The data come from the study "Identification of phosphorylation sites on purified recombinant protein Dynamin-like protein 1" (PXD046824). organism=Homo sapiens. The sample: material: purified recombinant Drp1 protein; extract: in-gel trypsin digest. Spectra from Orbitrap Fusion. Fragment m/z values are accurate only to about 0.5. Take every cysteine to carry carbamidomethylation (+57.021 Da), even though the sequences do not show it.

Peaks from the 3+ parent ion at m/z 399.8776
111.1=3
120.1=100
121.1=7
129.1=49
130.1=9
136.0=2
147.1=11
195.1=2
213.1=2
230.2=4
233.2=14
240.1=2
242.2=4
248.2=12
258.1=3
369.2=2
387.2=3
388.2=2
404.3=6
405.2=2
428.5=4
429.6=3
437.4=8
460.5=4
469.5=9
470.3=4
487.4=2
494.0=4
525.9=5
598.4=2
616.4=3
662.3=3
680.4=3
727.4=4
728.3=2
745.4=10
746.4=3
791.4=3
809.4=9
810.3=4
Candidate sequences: {"KQM(+15.99)ELEYLK": "high"}
Modified residues: oxidation on M3
Formula: C53H88N12O17S
Bond coverage: 3 of 8
Order taken from the database: K1-M3, E4-Y7
Explained peaks: b2-H2O++ at 120.1, y1-H2O+ or b2++ at 129.1, immonium Y at 136.0, y1+ at 147.1, b2-NH3+ at 240.1, y2-H2O+ at 242.2, b3-NH3+ at 387.2, b3+ at 404.3, b7++ at 469.5